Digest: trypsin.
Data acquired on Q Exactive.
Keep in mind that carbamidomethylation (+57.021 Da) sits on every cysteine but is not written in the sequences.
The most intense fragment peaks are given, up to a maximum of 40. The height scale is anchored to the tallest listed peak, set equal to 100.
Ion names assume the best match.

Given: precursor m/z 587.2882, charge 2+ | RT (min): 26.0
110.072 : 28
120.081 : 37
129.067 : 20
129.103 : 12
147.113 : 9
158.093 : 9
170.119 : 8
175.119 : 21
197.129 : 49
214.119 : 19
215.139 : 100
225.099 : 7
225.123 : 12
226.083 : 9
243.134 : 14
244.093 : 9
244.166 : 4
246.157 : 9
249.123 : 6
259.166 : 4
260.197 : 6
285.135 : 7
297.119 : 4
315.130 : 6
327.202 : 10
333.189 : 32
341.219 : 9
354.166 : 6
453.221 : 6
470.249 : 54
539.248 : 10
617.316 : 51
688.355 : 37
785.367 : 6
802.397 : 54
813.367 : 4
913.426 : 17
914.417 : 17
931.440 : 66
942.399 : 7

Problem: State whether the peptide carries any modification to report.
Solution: None to report.

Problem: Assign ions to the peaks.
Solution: 175.119: y1+ +R; 246.157: y2+ +A; 333.189: y3+ +S; 470.249: y4+ +H; 617.316: y5+ +F; 688.355: y6+ +A; 802.397: y7+ +N; 931.440: y8+ +E; 243.134: b2+ +EI; 158.093: y1-NH3+; 453.221: y4-NH3+; 785.367: y7-NH3+; 913.426: y8-H2O+; 914.417: y8-NH3+; 225.123: b2-H2O+; 354.166: b3-H2O+; 539.248: b5-H2O+; 215.139: a2+; 225.099: int. HS; 226.083: int. EN-H2O; 244.093: int. EN; 285.135: int. FH; 297.119: int. ENA-H2O; 315.130: int. ENA; 110.072: immonium H; 120.081: immonium F

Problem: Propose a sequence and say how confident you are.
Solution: EIENAFHSAR 0.99

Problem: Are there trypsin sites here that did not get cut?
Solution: No.

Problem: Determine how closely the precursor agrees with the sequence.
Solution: The calculated m/z is 587.2860, so the error is +3.8 ppm.